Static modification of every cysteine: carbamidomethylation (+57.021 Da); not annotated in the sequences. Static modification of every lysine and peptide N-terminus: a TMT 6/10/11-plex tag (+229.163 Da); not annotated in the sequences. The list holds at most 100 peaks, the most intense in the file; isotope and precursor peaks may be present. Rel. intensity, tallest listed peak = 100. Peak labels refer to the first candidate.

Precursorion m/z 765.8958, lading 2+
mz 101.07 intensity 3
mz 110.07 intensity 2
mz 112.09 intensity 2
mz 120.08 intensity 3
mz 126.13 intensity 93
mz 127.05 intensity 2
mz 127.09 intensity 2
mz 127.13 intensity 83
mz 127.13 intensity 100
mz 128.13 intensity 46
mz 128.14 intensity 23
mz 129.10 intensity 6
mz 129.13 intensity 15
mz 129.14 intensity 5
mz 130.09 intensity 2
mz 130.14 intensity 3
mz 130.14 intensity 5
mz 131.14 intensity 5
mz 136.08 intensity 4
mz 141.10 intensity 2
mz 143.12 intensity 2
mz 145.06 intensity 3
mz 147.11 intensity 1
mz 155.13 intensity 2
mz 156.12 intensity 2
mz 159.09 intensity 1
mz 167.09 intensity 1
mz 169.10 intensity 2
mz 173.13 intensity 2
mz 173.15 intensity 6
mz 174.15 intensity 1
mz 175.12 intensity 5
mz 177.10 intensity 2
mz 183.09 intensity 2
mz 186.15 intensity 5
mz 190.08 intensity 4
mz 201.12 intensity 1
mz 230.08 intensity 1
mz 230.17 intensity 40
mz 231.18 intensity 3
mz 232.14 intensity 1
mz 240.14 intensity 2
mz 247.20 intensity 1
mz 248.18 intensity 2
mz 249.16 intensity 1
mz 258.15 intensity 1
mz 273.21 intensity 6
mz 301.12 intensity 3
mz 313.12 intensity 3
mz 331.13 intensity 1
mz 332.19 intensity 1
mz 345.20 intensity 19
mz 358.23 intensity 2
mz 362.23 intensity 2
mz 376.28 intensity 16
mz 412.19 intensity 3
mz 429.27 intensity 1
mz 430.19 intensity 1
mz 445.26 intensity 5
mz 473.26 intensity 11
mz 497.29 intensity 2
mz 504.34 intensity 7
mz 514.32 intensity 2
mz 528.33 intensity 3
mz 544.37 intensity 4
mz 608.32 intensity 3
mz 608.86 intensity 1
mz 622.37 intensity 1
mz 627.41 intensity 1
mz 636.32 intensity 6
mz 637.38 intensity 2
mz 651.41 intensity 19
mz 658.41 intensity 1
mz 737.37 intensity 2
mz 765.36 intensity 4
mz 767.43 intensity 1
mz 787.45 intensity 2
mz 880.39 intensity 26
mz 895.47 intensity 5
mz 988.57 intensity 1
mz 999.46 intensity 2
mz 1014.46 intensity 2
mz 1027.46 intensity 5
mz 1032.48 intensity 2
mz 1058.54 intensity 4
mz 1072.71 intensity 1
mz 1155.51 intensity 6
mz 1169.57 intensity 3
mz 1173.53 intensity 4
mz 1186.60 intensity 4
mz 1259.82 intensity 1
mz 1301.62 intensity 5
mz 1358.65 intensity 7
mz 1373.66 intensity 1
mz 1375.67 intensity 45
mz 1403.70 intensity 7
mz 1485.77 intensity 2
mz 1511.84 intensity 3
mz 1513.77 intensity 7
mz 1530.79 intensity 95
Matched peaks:
* 376.28 = y1 +K
* 504.34 = y2 +Q
* 651.41 = y3 +F
* 895.47 = y5 +ED
* 1058.54 = y6 +Y
* 1186.60 = y7 +Q
* 345.20 = b1 +D
* 473.26 = b2 +Q
* 636.32 = b3 +Y
* 880.39 = b5 +ED
* 1027.46 = b6 +F
* 1155.51 = b7 +Q
* 1169.57 = y7-NH3
* 445.26 = a2
* 608.32 = a3
* 999.46 = a6
* 1530.79 = prec
* 101.07 = imm Q
* 120.08 = imm F
* 136.08 = imm Y
* 230.17 = whole tag
* 126.13 = reporter
* 127.13 = reporter
* 127.13 = reporter
* 128.13 = reporter
* 128.14 = reporter
* 129.13 = reporter
* 129.14 = reporter
* 130.14 = reporter
* 130.14 = reporter
* 131.14 = reporter
* 231.18 = whole tag+i
Leading candidate: DQYEDFQK (confidence 99%)
Modified residues: only the fixed ones
Formula: C63[13C]8H105N13[15N]2O22
Monoisotopic mass: 1529.7768 Da
Precursor error: +0.2 ppm
Matched intensity: 77%
Cleavages seen: 6 of 7
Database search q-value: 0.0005
From protein: thioredoxin-dependent peroxiredoxin (H16_A2269, Q0K9F5)
Residues: 54-61
Stretches of unproven order: E4-D5

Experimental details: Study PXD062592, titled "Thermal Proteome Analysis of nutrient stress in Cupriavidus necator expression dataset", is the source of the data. This one is from Cupriavidus necator H16. Sample conditions: strain: H16; material: cells. Proteins were subjected to digestion with trypsin. Acquired on Q Exactive. Charge deconvolution was applied to those fragments whose charge was readable.